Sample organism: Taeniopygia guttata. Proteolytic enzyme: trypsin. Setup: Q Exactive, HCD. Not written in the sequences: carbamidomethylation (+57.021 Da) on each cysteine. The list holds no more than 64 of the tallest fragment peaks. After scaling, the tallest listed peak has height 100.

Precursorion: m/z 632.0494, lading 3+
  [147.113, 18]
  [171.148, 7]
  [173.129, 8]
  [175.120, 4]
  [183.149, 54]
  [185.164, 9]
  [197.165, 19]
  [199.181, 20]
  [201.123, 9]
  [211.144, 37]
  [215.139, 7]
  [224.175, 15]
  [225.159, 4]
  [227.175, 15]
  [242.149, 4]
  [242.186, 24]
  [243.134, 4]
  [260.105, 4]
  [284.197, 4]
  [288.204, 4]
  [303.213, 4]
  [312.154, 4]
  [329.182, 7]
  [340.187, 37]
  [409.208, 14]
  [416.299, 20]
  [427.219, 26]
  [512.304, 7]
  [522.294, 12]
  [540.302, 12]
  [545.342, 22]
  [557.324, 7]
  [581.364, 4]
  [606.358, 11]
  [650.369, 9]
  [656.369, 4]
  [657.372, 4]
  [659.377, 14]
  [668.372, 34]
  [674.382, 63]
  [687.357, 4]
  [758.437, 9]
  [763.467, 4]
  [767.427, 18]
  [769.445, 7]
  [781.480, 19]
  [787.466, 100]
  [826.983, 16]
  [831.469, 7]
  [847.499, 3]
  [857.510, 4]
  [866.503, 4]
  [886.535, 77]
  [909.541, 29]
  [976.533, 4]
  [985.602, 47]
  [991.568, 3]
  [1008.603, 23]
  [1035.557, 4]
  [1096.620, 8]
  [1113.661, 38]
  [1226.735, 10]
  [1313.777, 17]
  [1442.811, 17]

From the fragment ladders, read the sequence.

The 3+ precursor at m/z 632.0494 corresponds to a neutral mass of 1893.126 Da.

Reading the y ions from the C-terminus, with water plus a proton (19.018) as the start:
y1 147.113: +128.095 = K
y2 303.213: +156.100 = R
y3 416.299: +113.086 = L/I
y4 545.342: +129.043 = E
y5 674.382: +129.040 = E
y6 787.466: +113.084 = L/I
y7 886.535: +99.069 = V
y8 985.602: +99.067 = V
y9 1113.661: +128.059 = Q
y10 1226.735: +113.074 = L/I
y11 1313.777: +87.042 = S
y12 1442.811: +129.034 = E
Remaining mass between the last y ion and MH+: 451.32 = a stretch that the mass alone does not identify

The b ladder begins at 1.007 (a proton) and is read from the N-terminus:
b2 242.186: +241.179 = a gap (could be K + L/I, in either order)
b? 581.364: +339.178 = a stretch that the mass alone does not identify
b? 781.480: +200.116 = a gap (could be L/I + S, or T + V, in either order)
b? 909.541: +128.061 = Q
b? 1008.603: +99.062 = V

From b 242.186, y 1442.811 and the neutral mass: 210.14 = a gap (could be L/I + P, in either order)

Combined: {241.179}{210.14}ESLQVVLEELRK. These steps give only the mass of each gap. L = Leu or Ile.

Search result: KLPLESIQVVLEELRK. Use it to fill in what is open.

- KL: calculated 241.179, observed 241.179
- PL: calculated 210.137, observed 210.14
Total: 1893.130 Da calculated, 1893.126 Da from the precursor.

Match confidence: confident, 99%
Peak labels: 147.113 [y1], 173.129 [SI-CO internal], 183.149 [LP-CO internal], 201.123 [SI internal], 211.144 [LP internal], 215.139 [LE-CO internal], 224.175 [b2-H2O], 225.159 [b2-NH3], 242.149 [IQ internal], 242.186 [b2], 243.134 [LE internal], 303.213 [y2], 329.182 [y5-NH3²⁺], 340.187 [PLE internal], 416.299 [y3], 427.219 [PLES internal], 540.302 [PLESI internal], 545.342 [y4], 581.364 [b5], 656.369 [y5-H2O], 674.382 [y5], 763.467 [b7-H2O], 781.480 [b7], 787.466 [y6], 826.983 [y14²⁺], 886.535 [y7], 909.541 [b8], 985.602 [y8], 1008.603 [b9], 1113.661 [y9], 1226.735 [y10], 1313.777 [y11], 1442.811 [y12]